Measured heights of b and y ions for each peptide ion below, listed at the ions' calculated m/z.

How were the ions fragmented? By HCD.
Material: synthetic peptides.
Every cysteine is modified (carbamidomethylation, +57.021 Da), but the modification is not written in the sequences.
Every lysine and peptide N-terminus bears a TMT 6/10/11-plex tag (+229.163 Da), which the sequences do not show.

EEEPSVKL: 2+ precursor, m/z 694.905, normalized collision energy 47
132.102 40 y(1)
359.213 889 b(1)
488.255 999 b(2)
489.360 460 y(2)
588.428 110 y(3)
617.298 789 b(3)
675.460 110 y(4)
714.351 140 b(4)
772.513 300 y(5)
801.383 320 b(5)
900.451 90 b(6)

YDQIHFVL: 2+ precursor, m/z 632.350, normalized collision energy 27
231.170 10 y(2)
378.239 20 y(3)
443.735 919 b(5) 2+
508.260 40 b(2)
515.298 60 y(4)
517.269 999 b(6) 2+
566.803 699 b(7) 2+
636.319 40 b(3)
749.403 160 b(4)
886.462 60 b(5)

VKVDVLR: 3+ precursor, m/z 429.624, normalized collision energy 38
175.119 649 y(1)
288.203 30 y(2)
329.239 60 b(1)
343.752 90 b(2) 2+
387.271 370 y(3)
393.286 50 b(3) 2+
450.800 999 b(4) 2+
479.816 50 y(6) 2+
500.334 130 b(5) 2+
502.298 30 y(4)
556.876 70 b(6) 2+
601.367 20 y(5)
900.592 20 b(4)
958.625 20 y(6)

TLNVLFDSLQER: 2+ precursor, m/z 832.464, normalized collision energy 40
175.119 589 y(1)
304.162 70 y(2)
331.218 519 b(1)
432.220 70 y(3)
444.302 250 b(2)
545.304 60 y(4)
558.345 719 b(3)
632.336 999 y(5)
657.413 529 b(4)
747.363 80 y(6)
770.497 310 b(5)
894.432 80 y(7)
917.566 50 b(6)
1007.516 110 y(8)
1032.593 150 b(7)
1106.584 50 y(9)
1119.625 70 b(8)
1220.627 80 y(10)
1232.709 10 b(9)
1333.711 60 y(11)
1489.810 30 b(11)

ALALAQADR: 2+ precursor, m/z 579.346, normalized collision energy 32
175.119 999 y(1)
290.146 30 y(2)
301.207 340 b(1)
361.183 40 y(3)
414.291 250 b(2)
485.328 340 b(3)
489.242 40 y(4)
560.279 120 y(5)
598.413 490 b(4)
669.450 350 b(5)
673.363 130 y(6)
744.400 230 y(7)
797.508 210 b(6)
857.484 290 y(8)
868.545 90 b(7)
983.572 460 b(8)

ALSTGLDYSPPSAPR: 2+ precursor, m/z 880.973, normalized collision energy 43
175.119 190 y(1)
272.172 280 y(2)
301.207 999 b(1)
343.209 130 y(3)
414.291 420 b(2)
430.241 50 y(4)
501.323 300 b(3)
527.294 90 y(5)
602.371 140 b(4)
624.346 450 y(6)
659.393 290 b(5)
711.378 120 y(7)
772.477 110 b(6)
874.442 679 y(8)
887.504 609 b(7)
989.469 50 y(9)
1050.567 90 b(8)
1137.599 80 b(9)
1159.574 80 y(11)
1260.622 40 y(12)
1347.654 70 y(13)
1460.738 50 y(14)

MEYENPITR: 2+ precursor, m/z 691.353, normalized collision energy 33
175.119 659 y(1)
276.167 90 y(2)
361.211 290 b(1)
486.303 779 y(4)
490.253 480 b(2)
600.346 390 y(5)
653.317 280 b(3)
729.389 80 y(6)
782.359 599 b(4)
892.452 280 y(7)
896.402 999 b(5)
993.455 80 b(6)
1021.495 240 y(8)
1106.539 140 b(7)
1207.587 160 b(8)

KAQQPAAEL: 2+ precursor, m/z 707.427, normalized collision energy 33
261.145 10 y(2)
332.182 20 y(3)
457.795 549 b(4) 2+
500.271 230 y(5)
506.321 90 b(5) 2+
541.840 689 b(6) 2+
577.358 749 b(7) 2+
587.428 60 b(1)
641.880 999 b(8) 2+
658.465 30 b(2)
786.524 90 b(3)
914.582 240 b(4)
1082.672 20 b(6)
1153.709 20 b(7)